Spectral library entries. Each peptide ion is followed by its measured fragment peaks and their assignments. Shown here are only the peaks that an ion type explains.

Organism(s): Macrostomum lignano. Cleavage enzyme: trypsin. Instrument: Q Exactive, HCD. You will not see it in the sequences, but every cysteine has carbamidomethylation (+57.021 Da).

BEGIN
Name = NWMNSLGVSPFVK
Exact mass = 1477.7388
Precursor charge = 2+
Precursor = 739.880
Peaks
• 104.054(14) Imm-M
• 120.081(21) Imm-F
• 129.103(16) y1-H2O+
• 130.087(8) y1-NH3+
• 143.118(4) LG-CO internal
• 147.113(10) y1+
• 159.092(39) Imm-W
• 159.113(5) VS-CO internal
• 169.098(8) VS-H2O internal
• 171.113(5) LG internal
• 173.128(2) SL-CO internal
• 185.092(5) SP internal
• 187.108(5) VS internal
• 201.123(5) SL internal
• 202.083(3) NS internal
• 217.134(7) PF-CO internal
• 245.129(15) PF internal
• 246.091(4) MN internal
• 246.182(18) y2+
• 270.182(2) LGV internal
• 273.135(100) a2+
• 283.119(10) b2-H2O+
• 284.104(17) b2-NH3+
• 301.130(45) b2+
• 314.150(3) SPF-H2O internal
• 315.112(4) MNS-H2O internal
• 332.160(10) SPF internal
• 333.123(5) MNS internal
• 344.197(11) PFV internal
• 372.190(2) NSLG internal
• 393.251(4) y3+
• 415.143(5) b3-NH3+
• 431.230(7) VSPF internal
• 432.170(19) b3+
• 490.303(50) y4+
• 559.324(5) y5-H2O+
• 577.336(33) y5+
• 676.402(5) y6+
• 733.426(33) y7+
• 846.510(12) y8+
• 933.544(12) y9+
• 1030.554(5) y10-NH3+
• 1047.585(19) y10+
• 1161.596(4) y11-NH3+
• 1178.626(23) y11+
END
Confidence in the match: confident

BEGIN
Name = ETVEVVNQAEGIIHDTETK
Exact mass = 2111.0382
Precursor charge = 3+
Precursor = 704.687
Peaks
• 101.072(30) Imm-Q
• 102.056(45) a1+
• 110.072(21) Imm-H
• 129.103(43) y1-H2O+
• 130.087(12) y1-NH3+
• 147.113(30) y1+
• 203.103(40) a2+
• 213.087(100) b2-H2O+
• 230.150(10) y2-H2O+
• 231.098(39) b2+
• 248.161(48) y2+
• 300.155(23) EGI internal
• 312.155(79) b3-H2O+
• 314.147(20) NQA internal
• 328.187(35) VEV internal
• 330.165(22) b3+
• 342.178(23) VNQ internal
• 413.211(13) y7-H2O++
• 441.198(61) b4-H2O+
• 459.208(20) b4+
• 478.249(26) y4+
• 483.183(11) HDTE internal
• 540.266(16) b5-H2O+
• 593.278(29) y5+
• 662.825(13) y12-NH3++
• 728.358(28) y13++
• 730.338(60) y6+
• 777.892(23) y14++
• 843.422(44) y7+
• 1013.528(47) y9+
• 1124.565(12) y10-H2O+
• 1142.570(47) y10+
• 1213.605(43) y11+
• 1455.701(12) y13+
END
Confidence in the match: confident

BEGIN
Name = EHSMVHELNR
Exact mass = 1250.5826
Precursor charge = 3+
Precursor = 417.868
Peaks
• 102.056(7) a1+
• 110.072(100) Imm-H
• 112.087(4) Imm-R-NH3
• 158.093(3) y1-NH3+
• 175.119(28) y1+
• 191.085(10) SM-CO internal
• 209.140(2) VH-CO internal
• 215.139(2) EL-CO internal
• 219.080(11) SM internal
• 225.098(4) HS internal
• 237.135(4) VH internal
• 239.114(4) a2+
• 243.134(2) EL internal
• 249.098(21) b2-H2O+
• 267.109(14) b2+
• 272.135(5) y2-NH3+
• 289.162(6) y2+
• 334.678(24) y5++
• 336.130(14) b3-H2O+
• 352.153(5) b6-H2O++
• 354.141(3) b3+
• 361.158(2) b6++
• 374.854(11) y9+++
• 384.212(6) y6++
• 402.246(26) y3+
• 411.865(9) p-H2O+++
• 449.733(3) y7++
• 455.207(5) HSMV internal
• 467.171(9) b4-H2O+
• 485.181(2) b4+
• 493.248(12) y8++
• 513.279(6) y4-H2O+
• 514.261(2) y4-NH3+
• 531.289(44) y4+
• 556.253(3) a5+
• 566.239(5) b5-H2O+
• 584.250(4) b5+
• 651.319(2) y5-NH3+
• 668.348(21) y5+
• 767.418(7) y6+
END
Confidence in the match: confident

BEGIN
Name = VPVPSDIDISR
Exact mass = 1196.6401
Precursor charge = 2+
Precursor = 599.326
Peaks
• 112.087(13) Imm-R-NH3
• 157.108(7) y1-H2O+
• 158.092(49) y1-NH3+
• 169.133(65) a2+
• 175.119(100) y1+
• 197.128(97) b2+
• 296.196(8) b3+
• 375.235(16) y3+
• 451.732(31) y8++
• 590.813(27) p-NH3++
• 603.344(13) y5+
• 718.371(8) y6+
• 805.403(15) y7+
• 902.456(88) y8+
• 1001.523(15) y9+
END
Confidence in the match: fairly confident

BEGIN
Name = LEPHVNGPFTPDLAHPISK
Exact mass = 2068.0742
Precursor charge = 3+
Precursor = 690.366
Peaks
• 102.055(14) Imm-E
• 110.072(63) Imm-H
• 120.081(34) Imm-F
• 129.103(74) y1-H2O+
• 130.087(13) y1-NH3+
• 147.113(23) y1+
• 215.139(60) a2+
• 216.134(11) y2-H2O+
• 234.145(44) y2+
• 243.134(38) b2+
• 298.176(12) PIS internal
• 322.188(7) LAH internal
• 326.171(18) PDL internal
• 334.188(16) PHV internal
• 397.207(9) PDLA internal
• 444.282(100) y4+
• 448.232(13) PHVN internal
• 477.247(14) b4+
• 489.275(53) y9++
• 505.252(31) PHVNG internal
• 534.268(46) PDLAH internal
• 539.798(6) y10++
• 563.331(18) y5-H2O+
• 576.315(15) b5+
• 581.341(21) y5+
• 602.306(7) PHVNGP internal
• 652.378(24) y6+
• 747.378(31) b7+
• 765.464(24) y7+
• 880.491(24) y8+
• 959.531(6) y9-H2O+
• 963.502(7) a9+
• 977.544(93) y9+
• 991.506(23) b9+
• 1074.535(8) b10-H2O+
• 1078.589(11) y10+
• 1092.547(9) b10+
END
Confidence in the match: confident

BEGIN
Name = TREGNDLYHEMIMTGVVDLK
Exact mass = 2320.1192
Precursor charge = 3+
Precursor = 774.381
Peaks
• 102.056(9) Imm-E
• 104.053(5) Imm-M
• 110.072(100) Imm-H
• 129.103(51) y1-H2O+
• 130.087(33) y1-NH3+
• 136.076(91) Imm-Y
• 147.113(45) y1+
• 157.097(7) GV internal
• 187.108(4) VD-CO internal
• 201.124(9) DL-CO internal
• 215.103(4) VD internal
• 229.118(5) DL internal
• 242.187(4) y2-H2O+
• 258.145(4) TGV internal
• 260.197(51) y2+
• 375.226(19) y3+
• 398.151(4) HEM internal
• 543.754(26) b9++
• 608.274(77) b10++
• 630.387(9) y6+
• 673.290(34) b6+
• 673.795(43) b11++
• 686.852(8) y12++
• 730.338(29) b12++
• 731.431(13) y7+
• 786.375(24) b7+
• 795.854(6) b13++
• 837.377(9) b14-H2O++
• 862.473(20) y8+
• 865.889(11) b15-H2O++
• 874.894(23) b15++
• 921.440(17) a8+
• 924.432(8) b16++
• 949.439(56) b8+
• 975.556(15) y9+
• 1031.476(10) b18++
• 1106.597(21) y10+
• 1235.641(12) y11+
END
Confidence in the match: confident